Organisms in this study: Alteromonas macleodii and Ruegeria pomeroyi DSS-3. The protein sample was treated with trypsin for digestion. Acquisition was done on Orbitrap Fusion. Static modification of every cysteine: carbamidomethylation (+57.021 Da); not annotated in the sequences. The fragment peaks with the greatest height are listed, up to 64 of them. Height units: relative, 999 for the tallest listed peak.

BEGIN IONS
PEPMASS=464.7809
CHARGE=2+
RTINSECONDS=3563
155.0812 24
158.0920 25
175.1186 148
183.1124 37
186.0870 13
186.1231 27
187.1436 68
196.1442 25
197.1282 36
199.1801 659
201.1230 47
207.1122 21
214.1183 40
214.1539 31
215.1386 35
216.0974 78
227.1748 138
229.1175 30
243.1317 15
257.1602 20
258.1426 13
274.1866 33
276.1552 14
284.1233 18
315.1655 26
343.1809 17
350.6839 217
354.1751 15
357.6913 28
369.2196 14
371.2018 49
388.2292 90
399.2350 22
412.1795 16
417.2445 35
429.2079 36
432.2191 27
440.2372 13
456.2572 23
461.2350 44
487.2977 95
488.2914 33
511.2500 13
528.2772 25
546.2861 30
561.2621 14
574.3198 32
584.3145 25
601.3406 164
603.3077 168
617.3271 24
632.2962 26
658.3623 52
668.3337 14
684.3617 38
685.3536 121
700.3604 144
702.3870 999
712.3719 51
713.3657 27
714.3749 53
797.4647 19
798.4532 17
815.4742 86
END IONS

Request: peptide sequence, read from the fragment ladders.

The precursor ion (m/z 464.7809, charge 2+) has a neutral mass of 927.547 Da.

From the C-terminus, the y series, with water plus one proton (19.018) as its origin:
y1 175.1186: +156.1008 = R
y2 274.1866: +99.0680 = V
y3 388.2292: +114.0426 = N
y4 487.2977: +99.0685 = V
y5 601.3406: +114.0429 = N
y6 702.3870: +101.0464 = T
y7 815.4742: +113.0872 = L/I
From the last y ion up to MH+: 113.08 = L/I

The match is LITNVNVR (calculated mass 927.550 Da). Telling L from I takes more than these masses.

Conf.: 99%
Assigned peaks: y1-NH3 at 158.09, y1 at 175.12, NV-CO internal at 186.12, IT-CO internal at 187.14, IT-H2O internal at 197.13, a2 at 199.18, NV internal at 214.12, IT internal at 215.14, TN internal at 216.10, b2 at 227.17, y2-NH3 at 257.16, y2 at 274.19, TNV internal at 315.17, y6-NH3^2 at 343.18, y3-NH3 at 371.20, y3 at 388.23, y7-H2O^2 at 399.24, TNVN internal at 429.21, y4 at 487.30, y5-NH3 at 584.31, y5 at 601.34, y6 at 702.39, y7-H2O at 797.46, y7 at 815.47